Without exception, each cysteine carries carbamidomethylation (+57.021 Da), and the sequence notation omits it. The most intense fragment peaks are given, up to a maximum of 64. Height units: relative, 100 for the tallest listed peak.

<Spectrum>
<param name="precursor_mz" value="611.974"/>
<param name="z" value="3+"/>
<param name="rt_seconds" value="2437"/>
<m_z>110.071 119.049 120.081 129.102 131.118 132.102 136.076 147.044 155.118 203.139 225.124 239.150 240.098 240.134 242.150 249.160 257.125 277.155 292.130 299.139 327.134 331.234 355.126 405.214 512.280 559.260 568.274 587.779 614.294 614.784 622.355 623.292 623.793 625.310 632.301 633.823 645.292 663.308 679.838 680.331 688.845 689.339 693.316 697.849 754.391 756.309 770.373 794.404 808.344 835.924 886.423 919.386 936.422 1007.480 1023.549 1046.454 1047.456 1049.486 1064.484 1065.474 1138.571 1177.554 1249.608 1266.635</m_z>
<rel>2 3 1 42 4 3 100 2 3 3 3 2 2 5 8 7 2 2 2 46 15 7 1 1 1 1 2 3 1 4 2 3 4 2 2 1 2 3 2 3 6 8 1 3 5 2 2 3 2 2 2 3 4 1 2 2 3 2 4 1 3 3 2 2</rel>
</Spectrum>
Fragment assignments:
132.102 → y1
203.139 → y2
331.234 → y3
622.355 → y5
794.404 → y7
1023.549 → y9
512.280 → y9 2+
1138.571 → y10
1266.635 → y11
633.823 → y11 2+
697.849 → y12 2+
754.391 → y13 2+
835.924 → y14 2+
327.134 → b2
568.274 → b4
1249.608 → y11-NH3
625.310 → y11-NH3 2+
688.845 → y12-H2O 2+
689.339 → y12-NH3 2+
299.139 → a2
242.150 → int. IQ
249.160 → int. YI-CO
257.125 → int. QQ
277.155 → int. YI
292.130 → int. YQ
405.214 → int. YIQ
136.076 → immonium Y
Peptide: YYIQQDTKGDYQKAL [confident]
PTMs: none
Monoisotopic mass: 1832.8945 Da
Explained intensity: 65%
Bond coverage: 11 of 14
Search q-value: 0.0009
Observed mass: 1832.900 Da

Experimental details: Biological source: Homo sapiens. Cell pellets lysed in CHAPS buffer; HLA-I complexes immunoprecipitated with W6/32 on magnetic protein A beads; acid elution, C18 cleanup, stepwise acetonitrile fractions pooled into three pools; nanoLC C18 90-min gradient, Orbitrap Exploris 480 DDA, HCD. Conditions of this sample: strain: BT245; material: cells; genotype: H3K27M knockout (mutant H3F3A allele disrupted); health: diffuse midline glioma, H3K27-altered; treatment: untreated; medium: tumour stem medium; extract: HLA class I immunoprecipitation (W6/32). No protease was used to prepare these peptides. Fragmentation: HCD; instrument: Orbitrap Exploris 480.